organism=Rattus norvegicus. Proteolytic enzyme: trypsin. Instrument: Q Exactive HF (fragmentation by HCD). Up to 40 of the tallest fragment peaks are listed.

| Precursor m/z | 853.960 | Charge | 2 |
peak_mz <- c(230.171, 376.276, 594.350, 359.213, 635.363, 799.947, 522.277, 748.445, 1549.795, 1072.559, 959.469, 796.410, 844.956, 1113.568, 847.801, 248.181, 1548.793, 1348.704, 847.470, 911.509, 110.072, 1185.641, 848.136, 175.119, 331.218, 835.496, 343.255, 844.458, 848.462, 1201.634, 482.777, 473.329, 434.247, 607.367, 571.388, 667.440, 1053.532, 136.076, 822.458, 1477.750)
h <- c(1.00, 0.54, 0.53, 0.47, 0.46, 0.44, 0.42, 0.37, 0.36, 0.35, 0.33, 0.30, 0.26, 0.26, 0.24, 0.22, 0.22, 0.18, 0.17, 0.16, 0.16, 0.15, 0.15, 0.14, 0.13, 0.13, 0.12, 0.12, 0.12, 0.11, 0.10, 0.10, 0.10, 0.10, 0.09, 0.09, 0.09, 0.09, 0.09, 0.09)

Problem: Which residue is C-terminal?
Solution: That is lysine (K).

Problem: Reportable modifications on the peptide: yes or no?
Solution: Yes. Modification entry: a TMT 6/10/11-plex tag on the N-terminus and a TMT 6/10/11-plex tag on K10.

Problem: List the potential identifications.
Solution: [TMT6plex]-EYILYSDSMK[TMT6plex], high

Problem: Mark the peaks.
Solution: 230.171 [intact tag]; 376.276 [y1]; 594.350 [y3]; 359.213 [b1]; 635.363 [b3]; 522.277 [b2]; 748.445 [b4]; 1072.559 [y7]; 959.469 [y6]; 796.410 [y5]; 844.956 [precursor-18^2]; 1113.568 [b7]; 1348.704 [y9]; 911.509 [b5]; 1185.641 [y8]; 331.218 [a1]; 607.367 [a3]; 136.076 [imm. Y]

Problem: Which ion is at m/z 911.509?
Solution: m/z 911.509 corresponds to b5, i.e. the first 5 residues (EYILY), charge 1+.

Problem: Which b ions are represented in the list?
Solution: b1, b2, b3, b4, b5 and b7.

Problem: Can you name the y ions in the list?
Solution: y1, y3, y5, y6, y7, y8 and y9.

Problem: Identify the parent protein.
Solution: Sorting nexin-30 (Snx30, A0A0G2JUF2), residues 329 to 338.